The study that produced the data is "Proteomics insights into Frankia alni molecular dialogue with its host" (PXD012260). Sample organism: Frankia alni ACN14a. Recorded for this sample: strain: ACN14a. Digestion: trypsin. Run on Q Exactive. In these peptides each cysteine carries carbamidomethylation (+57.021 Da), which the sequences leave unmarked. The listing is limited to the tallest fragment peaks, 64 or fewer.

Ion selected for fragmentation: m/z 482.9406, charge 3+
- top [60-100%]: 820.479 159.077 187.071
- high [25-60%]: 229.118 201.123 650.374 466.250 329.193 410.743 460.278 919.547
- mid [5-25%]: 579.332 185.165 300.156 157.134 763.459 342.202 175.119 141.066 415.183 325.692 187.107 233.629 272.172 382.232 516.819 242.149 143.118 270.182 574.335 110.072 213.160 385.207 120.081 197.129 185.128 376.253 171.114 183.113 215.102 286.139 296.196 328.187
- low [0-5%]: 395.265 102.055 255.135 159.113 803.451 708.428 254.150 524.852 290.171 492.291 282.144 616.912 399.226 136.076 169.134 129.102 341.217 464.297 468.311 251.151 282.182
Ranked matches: {"DALDLVGLALHGPR": "secure"}
Mods: none
Chemical formula: C64H107N19O19
Precursor error: +0.6 ppm
Order not shown by the fragments: D1-A2
Assigned peaks: 175.119 [y1+], 272.172 [y2+], 329.193 [y3+], 466.250 [y4+], 233.629 [y4++], 579.332 [y5+], 290.171 [y5++], 650.374 [y6+], 325.692 [y6++], 763.459 [y7+], 382.232 [y7++], 820.479 [y8+], 410.743 [y8++], 919.547 [y9+], 460.278 [y9++], 516.819 [y10++], 574.335 [y11++], 187.071 [b2+], 300.156 [b3+], 415.183 [b4+], 803.451 [y8-NH3+], 282.144 [b3-H2O+], 159.077 [a2+], 143.118 [int. GL-CO], 157.134 [int. AL-CO], 171.114 [int. GL], 185.128 [int. AL], 185.165 [int. LV-CO], 201.123 [int. LD-CO], 213.160 [int. LV], 229.118 [int. LD], 242.149 [int. GLA], 251.151 [int. LH], 270.182 [int. LVG], 328.187 [int. DLV], 341.217 [int. VGLA], 342.202 [int. LDL], 385.207 [int. DLVG], 110.072 [Imm-H]